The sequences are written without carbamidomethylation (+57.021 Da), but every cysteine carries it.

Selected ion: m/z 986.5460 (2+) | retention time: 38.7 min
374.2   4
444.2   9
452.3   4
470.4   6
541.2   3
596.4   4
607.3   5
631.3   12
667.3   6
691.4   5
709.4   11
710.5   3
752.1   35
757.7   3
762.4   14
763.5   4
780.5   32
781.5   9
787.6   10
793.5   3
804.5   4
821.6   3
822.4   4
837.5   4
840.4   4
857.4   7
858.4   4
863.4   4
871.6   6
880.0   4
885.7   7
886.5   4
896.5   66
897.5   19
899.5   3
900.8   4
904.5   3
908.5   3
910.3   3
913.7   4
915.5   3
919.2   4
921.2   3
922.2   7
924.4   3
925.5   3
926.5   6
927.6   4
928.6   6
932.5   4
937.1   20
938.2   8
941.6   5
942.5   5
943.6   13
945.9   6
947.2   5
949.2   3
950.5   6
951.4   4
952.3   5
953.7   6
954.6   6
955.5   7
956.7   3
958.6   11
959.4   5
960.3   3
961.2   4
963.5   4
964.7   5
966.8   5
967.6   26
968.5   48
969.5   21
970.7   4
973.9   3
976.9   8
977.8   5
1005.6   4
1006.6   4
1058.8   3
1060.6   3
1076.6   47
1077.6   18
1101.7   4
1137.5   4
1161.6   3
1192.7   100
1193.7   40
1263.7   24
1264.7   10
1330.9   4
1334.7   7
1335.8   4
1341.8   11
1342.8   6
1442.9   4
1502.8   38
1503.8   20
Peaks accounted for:
m/z 631.3: y7
m/z 896.5: y10 +PPA
m/z 967.6: y11 +A
m/z 1192.7: y14 +PGA
m/z 1263.7: y15 +A
m/z 1334.7: y16 +A
m/z 1502.8: y18 +PA
m/z 752.1: y18^2
m/z 787.6: y19^2 +A
m/z 470.4: b5
m/z 709.4: b8 +PAA
m/z 780.5: b9 +A
m/z 1005.6: b12 +PGA
m/z 1076.6: b13 +A
m/z 1341.8: b16 +PPA
m/z 950.5: y11-17
m/z 452.3: b5-18
m/z 691.4: b8-18
m/z 762.4: b9-18
m/z 710.5: b8 13C
m/z 763.5: b9-18 13C
m/z 781.5: b9 13C
m/z 897.5: y10 13C
m/z 951.4: y11-17 13C
m/z 1077.6: b13 13C
m/z 1193.7: y14 13C
m/z 1264.7: y15 13C
m/z 1335.8: y16 13C
m/z 1342.8: b16 13C
m/z 1503.8: y18 13C
Candidate: TALLAPAAAPGAAPPAPGSTAAK
Probability correct: 90%
Mods: none; Formula: C88H146N24O27; Calculated mass: 1971.0789 Da; Error: -0.7 ppm; Protein match: Probable M18 family aminopeptidase 2 (CHLRE_10g435300v5, A0A2K3DA52); Location: 233-255; Protein's organism: Chlamydomonas reinhardtii

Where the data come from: The sample under study is from Chlamydomonas reinhardtii. The sample: run type: fraction series; material: whole cells; fraction: 50. Protease for the digest: trypsin. Fragmentation by CID. Fragment m/z values are accurate only to about 0.5.